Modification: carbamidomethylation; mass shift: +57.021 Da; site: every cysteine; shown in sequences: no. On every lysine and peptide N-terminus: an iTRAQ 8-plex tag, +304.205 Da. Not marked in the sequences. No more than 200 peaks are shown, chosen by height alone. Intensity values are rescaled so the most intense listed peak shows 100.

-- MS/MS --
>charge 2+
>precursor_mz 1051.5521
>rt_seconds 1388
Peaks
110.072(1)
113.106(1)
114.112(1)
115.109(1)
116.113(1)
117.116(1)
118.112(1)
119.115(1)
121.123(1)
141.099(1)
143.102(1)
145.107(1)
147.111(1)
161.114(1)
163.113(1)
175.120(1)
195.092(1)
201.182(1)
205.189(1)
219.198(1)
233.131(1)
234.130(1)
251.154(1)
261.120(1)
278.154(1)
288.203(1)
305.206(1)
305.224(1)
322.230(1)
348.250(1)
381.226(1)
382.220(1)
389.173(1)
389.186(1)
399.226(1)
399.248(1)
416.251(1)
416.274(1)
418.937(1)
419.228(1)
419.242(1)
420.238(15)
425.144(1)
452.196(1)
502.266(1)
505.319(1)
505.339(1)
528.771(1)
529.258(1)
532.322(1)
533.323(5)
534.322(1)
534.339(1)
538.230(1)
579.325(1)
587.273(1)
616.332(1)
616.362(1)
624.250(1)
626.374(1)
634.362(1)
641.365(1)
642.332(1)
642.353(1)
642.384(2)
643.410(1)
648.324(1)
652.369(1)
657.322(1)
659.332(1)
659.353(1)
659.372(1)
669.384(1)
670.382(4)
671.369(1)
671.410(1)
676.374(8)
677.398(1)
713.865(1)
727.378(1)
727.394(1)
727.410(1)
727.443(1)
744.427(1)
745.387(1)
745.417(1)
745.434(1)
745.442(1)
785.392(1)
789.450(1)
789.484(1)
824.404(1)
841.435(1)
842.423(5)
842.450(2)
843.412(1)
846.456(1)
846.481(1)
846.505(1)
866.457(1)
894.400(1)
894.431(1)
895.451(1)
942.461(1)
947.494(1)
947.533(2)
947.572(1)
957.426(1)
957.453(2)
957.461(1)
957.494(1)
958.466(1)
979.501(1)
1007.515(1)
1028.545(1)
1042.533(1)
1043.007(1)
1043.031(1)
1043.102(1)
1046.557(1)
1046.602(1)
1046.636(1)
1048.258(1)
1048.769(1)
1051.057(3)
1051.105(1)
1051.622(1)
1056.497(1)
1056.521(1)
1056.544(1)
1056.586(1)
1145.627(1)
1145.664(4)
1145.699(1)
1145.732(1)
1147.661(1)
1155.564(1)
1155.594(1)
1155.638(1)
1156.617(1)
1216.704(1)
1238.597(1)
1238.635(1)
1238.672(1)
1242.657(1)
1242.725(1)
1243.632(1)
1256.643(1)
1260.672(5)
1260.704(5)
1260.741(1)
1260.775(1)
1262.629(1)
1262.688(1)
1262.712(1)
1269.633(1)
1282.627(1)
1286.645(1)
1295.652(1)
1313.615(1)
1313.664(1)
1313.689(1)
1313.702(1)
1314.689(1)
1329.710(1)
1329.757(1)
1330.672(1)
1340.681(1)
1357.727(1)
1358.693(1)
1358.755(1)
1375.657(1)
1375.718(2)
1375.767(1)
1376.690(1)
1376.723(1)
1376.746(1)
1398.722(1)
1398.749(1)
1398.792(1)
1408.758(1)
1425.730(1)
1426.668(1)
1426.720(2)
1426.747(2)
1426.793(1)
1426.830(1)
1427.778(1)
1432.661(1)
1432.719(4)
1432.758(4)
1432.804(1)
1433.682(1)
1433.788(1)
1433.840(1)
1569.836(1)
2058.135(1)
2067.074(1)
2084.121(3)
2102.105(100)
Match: DIHGN(+0.98)DVVTGIPYQIR
Probability correct: 99%
Elemental formula: C86[13C]7H148N25[15N]O29
Monoisotopic mass: 2101.1111 Da
Precursor mass error: -10.2 ppm
Bonds covered: 15 of 15
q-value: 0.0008
Residues the ladder does not order: none
Peak assignments: 110.072 is imm H | 113.106 is tag reporter | 114.112 is tag reporter | 115.109 is tag reporter | 116.113 is tag reporter | 117.116 is tag reporter | 118.112 is tag reporter | 119.115 is tag reporter | 175.120 is y1 | 288.203 is y2 | 389.186 is PYQ internal | 399.226 is y3-NH3 | 416.251 is y3 | 420.238 is b1 | 425.144 is HGN(+0.98)D internal | 502.266 is IPYQ internal | 505.319 is a2 | 533.323 is b2 | 534.322 is b2 13C | 579.325 is y4 | 642.384 is a3 | 648.324 is b10-H2O²⁺ | 652.369 is b3-H2O | 657.322 is b10²⁺ | 659.353 is y5-NH3 | 670.382 is b3 | 676.374 is y5 | 713.865 is b11²⁺ | 727.410 is b4 | 785.392 is y14²⁺ | 789.450 is y6 | 824.404 is b5-H2O | 842.423 is b5 | 846.481 is y7 | 947.533 is y8 | 957.453 is b6 | 958.466 is b6 13C | 1046.602 is y9 | 1056.521 is b7 | 1145.664 is y10 | 1155.594 is b8 | 1156.617 is b8 13C | 1238.635 is b9-H2O | 1242.657 is y11-H2O | 1256.643 is b9 | 1260.704 is y11 | 1295.652 is b10-H2O | 1313.664 is b10 | 1314.689 is b10 13C | 1357.727 is y12-H2O | 1358.693 is y12-NH3 | 1375.718 is y12 | 1376.723 is y12 13C | 1398.749 is a11 | 1408.758 is b11-H2O | 1426.747 is b11 | 1432.758 is y13 | 1569.836 is y14 | 2102.105 is precursor

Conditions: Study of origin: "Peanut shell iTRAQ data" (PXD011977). In terms of species, the sample is from Arachis hypogaea. Conditions of this sample: run type: fraction series; material: shell; extract: high-pH reversed-phase peptide fraction; itraq channels: mixed treatment conditions. The peptides result from digestion with trypsin. Source instrument: TripleTOF 5600.